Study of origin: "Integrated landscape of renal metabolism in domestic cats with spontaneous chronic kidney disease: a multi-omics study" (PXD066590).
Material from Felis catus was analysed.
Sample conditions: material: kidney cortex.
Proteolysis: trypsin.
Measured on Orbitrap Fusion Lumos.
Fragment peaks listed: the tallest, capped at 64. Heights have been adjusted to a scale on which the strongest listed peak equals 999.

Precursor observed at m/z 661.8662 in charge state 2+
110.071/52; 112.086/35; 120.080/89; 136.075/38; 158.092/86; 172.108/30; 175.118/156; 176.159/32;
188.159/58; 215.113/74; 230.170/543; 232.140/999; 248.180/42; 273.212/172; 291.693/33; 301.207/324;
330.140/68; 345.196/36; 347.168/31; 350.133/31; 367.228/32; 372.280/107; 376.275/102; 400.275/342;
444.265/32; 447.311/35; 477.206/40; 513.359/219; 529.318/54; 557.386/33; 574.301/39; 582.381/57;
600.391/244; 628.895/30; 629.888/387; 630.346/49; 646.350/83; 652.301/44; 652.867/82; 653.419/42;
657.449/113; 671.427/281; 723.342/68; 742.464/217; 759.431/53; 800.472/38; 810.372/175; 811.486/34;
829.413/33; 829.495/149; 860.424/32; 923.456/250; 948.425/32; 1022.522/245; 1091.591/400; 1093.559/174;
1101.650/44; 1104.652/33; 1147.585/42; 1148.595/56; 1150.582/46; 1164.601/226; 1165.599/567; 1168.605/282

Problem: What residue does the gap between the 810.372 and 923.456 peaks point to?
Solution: With a residue mass of 113.084, leucine or isoleucine (L/I) matches the gap of 113.084.

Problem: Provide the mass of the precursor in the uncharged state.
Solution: Taking the proton mass 1.00728 off the m/z and then multiplying by 2 gives 1321.718 Da.

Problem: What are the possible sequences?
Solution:
1. [+229.1629]-AVLSAASFDGR (0.99)

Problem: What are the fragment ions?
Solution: 232.140: y(2), 230.170: whole tag, 1091.591: b(9), 400.275: b(2), 301.207: b(1), 671.427: b(5), 923.456: y(9), 1022.522: y(10), 600.391: b(4), 513.359: b(3), 742.464: b(6), 810.372: y(8), 273.212: a(1), 175.118: y(1), 829.495: b(7), 372.280: a(2), 120.080: imm. F, 158.092: y(1)-NH3, 215.113: y(2)-NH3, 330.140: y(3)-NH3, 723.342: y(7), 582.381: b(4)-H2O, 652.301: y(6), 653.419: b(5)-H2O, 477.206: y(4)-NH3, 112.086: imm. R-NH3, 811.486: b(7)-H2O, 350.133: internal SFD, 347.168: y(3)

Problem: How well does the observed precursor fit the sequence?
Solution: Calc. m/z 661.8669, error -1.1 ppm.

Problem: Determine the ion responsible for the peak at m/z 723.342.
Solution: m/z 723.342, ion y(7), the last 7 residues (AASFDGR), charge 1+.

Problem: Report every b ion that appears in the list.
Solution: b1, b2, b3, b4, b5, b6, b7 and b9.

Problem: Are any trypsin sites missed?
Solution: There are none.